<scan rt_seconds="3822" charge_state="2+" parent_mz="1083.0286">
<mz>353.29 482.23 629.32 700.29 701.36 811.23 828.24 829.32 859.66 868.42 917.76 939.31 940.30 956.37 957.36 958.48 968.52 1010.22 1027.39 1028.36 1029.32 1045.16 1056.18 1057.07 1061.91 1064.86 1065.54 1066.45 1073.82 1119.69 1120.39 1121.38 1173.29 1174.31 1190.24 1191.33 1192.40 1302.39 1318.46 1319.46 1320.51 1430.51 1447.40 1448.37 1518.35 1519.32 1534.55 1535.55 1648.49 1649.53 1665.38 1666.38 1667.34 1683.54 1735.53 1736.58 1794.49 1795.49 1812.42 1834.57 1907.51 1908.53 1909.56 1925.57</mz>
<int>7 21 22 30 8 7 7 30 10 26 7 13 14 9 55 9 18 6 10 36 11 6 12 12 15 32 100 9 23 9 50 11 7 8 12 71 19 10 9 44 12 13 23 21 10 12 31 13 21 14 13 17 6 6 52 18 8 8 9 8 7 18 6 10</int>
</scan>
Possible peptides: {"QTTVSNSQQAYQEAFEISK(+6)": 0.99}
PTMs: a heavy SILAC label on K19; Elemental formula: C86[13C]6H143N25O35; Theoretical neutral mass: 2164.0380 Da; Error: +2.2 ppm; Explained intensity: 73%; Cleavages seen: 15 of 18; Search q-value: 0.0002; Species: Mus musculus; Neutral mass: 2164.043 Da; Order not shown by the fragments: Q1-T2, S7-Q8, S18-K19
What each peak is:
m/z 1191.33: y10
m/z 957.36: y8
m/z 1735.53: y15
m/z 1120.39: y9
m/z 1319.46: y11
m/z 1028.36: b10-17
m/z 1534.55: y13
m/z 829.32: y7
m/z 700.29: y6
m/z 868.42: y15^2
m/z 1447.40: b13-18 or y12
m/z 1073.82: precursor-18^2
m/z 629.32: y5
m/z 1648.49: y14
m/z 482.23: y4
m/z 1192.40: y10 13C
m/z 1736.58: y15 13C
m/z 968.52: y17^2
m/z 940.30: y8-17
m/z 1649.53: y14 13C
m/z 1430.51: y12-17
m/z 939.31: y8-18
m/z 1535.55: y13 13C
m/z 1320.51: y11 13C
m/z 1190.24: b11-18
m/z 1029.32: b10-17 13C
m/z 1121.38: y9 13C
m/z 1302.39: y11-17
m/z 1925.57: b17
m/z 1027.39: b10-18
m/z 1318.46: b12-18
m/z 956.37: b9-18
m/z 1812.42: b16
m/z 958.48: y8 13C
m/z 1834.57: y16
m/z 701.36: y6 13C
m/z 1174.31: y10-17
m/z 1794.49: b16-18
m/z 828.24: b8-18
m/z 811.23: y7-18
m/z 353.29: y3
m/z 917.76: y16^2
m/z 1907.51: b17-18
m/z 1173.29: y10-18
m/z 1683.54: b15
m/z 1045.16: b10

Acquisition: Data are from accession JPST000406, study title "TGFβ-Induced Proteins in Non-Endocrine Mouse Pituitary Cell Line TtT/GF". The specimen is from Mus musculus. The digesting enzyme was trypsin. Acquisition was done on LTQ Orbitrap. MS2 resolution: low (0.5 m/z tolerance).